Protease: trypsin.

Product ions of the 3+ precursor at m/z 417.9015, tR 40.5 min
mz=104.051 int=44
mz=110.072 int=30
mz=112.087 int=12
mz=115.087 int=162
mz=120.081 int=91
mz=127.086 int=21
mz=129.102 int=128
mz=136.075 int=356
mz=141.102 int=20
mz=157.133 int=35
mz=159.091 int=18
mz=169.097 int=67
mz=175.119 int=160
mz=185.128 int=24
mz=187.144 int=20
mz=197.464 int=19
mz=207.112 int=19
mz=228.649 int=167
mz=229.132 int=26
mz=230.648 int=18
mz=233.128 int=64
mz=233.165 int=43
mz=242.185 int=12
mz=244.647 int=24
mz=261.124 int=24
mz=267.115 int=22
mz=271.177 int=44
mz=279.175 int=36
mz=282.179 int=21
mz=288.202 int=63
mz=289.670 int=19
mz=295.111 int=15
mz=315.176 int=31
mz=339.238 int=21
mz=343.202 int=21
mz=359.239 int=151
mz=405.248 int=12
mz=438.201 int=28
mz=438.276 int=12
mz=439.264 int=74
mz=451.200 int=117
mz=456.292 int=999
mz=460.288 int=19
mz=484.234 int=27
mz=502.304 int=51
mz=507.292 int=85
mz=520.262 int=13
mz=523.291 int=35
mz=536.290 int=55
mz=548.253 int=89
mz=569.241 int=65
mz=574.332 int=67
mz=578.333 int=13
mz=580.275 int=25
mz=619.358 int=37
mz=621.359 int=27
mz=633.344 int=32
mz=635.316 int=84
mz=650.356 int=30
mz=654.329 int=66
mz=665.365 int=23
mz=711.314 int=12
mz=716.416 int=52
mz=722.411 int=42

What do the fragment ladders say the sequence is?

A precursor at m/z 417.9015 with charge 3+ means a neutral mass of 1250.683 Da.

y series, C-terminal end first, starting from the mass of water plus a proton (19.018):
y1 175.119: +156.101 = R
y2 288.202: +113.083 = L/I
y3 359.239: +71.037 = A
y4 456.292: +97.053 = P
y5 619.358: +163.066 = Y
Gap from the last y ion to MH+: 632.33 = residues left unassigned

b ions, from the N-terminus, starting at a proton (1.007):
b2 242.185: +241.178 = a gap that could be K + L/I
b3 405.248: +163.063 = Y
b4 536.290: +131.042 = M
b5 633.344: +97.054 = P

So far the sequence reads <gap 241.178>YMPYPALR, with masses in place of the unread parts. Leu and Ile weigh the same, so both are written L.

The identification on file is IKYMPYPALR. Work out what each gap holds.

241.178: IK, 241.179 by calculation
The peptide's calculated mass is 1250.685 Da.

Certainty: very high
Peaks accounted for: 104.051 imm. M, 112.087 imm. R-NH3, 136.075 imm. Y, 141.102 int(PA-CO), 157.133 int(AL-CO), 169.097 int(PA), 175.119 y1, 185.128 int(AL), 228.649 y4^2+, 233.128 int(PY-CO), 242.185 b2, 261.124 int(PY), 267.115 int(YM-CO), 271.177 y2-NH3, 282.179 int(PAL), 288.202 y2, 295.111 int(YM), 359.239 y3, 405.248 b3, 439.264 y4-NH3, 456.292 y4, 520.262 int(KYMP), 536.290 b4, 619.358 y5, 633.344 b5